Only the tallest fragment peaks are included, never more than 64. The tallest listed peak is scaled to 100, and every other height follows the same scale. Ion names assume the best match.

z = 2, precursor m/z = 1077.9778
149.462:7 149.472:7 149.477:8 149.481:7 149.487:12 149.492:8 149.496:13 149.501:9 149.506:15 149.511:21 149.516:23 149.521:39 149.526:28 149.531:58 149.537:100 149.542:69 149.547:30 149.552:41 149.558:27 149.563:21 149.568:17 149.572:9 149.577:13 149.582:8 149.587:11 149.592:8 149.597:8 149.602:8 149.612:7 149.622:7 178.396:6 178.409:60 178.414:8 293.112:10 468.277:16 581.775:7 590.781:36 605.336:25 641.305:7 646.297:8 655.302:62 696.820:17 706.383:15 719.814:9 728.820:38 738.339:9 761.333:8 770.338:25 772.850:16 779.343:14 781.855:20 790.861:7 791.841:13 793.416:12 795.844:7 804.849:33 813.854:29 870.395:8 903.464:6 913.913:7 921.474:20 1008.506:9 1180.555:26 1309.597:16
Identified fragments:
* 468.277 = b1
* 605.336 = b2
* 706.383 = b3
* 793.416 = b4
* 921.474 = b5
* 1008.506 = b6
* 1180.555 = b8
* 590.781 = b8++
* 1309.597 = b9
* 655.302 = b9++
* 728.820 = b10++
* 779.343 = b11++
* 293.112 = y2-H2O
* 903.464 = b5-H2O
* 581.775 = b8-H2O++
* 646.297 = b9-H2O++
* 719.814 = b10-H2O++
* 770.338 = b11-H2O++
* 813.854 = b12-H2O++
* 870.395 = b13-H2O++
* 913.913 = b14-H2O++
Candidate: [TMTpro]-YHTSQSGDEM[Oxidation]TSLSEY [99%]
PTMs: a TMTpro tag on the N-terminus and oxidation on M10
Monoisotopic mass: 2153.9384 Da
Mass error: +1.2 ppm
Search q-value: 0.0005
Protein: Heat shock protein HSP 90-beta (HSP90AB1, P08238)
Termini: one end was not made by the enzyme
Order not shown by the fragments: G7-D8, S12-Y16

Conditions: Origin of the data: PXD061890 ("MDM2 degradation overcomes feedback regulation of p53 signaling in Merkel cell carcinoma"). Sample from Homo sapiens. Proteins were subjected to digestion with trypsin. Instrument: Orbitrap Fusion Lumos; fragmentation: HCD.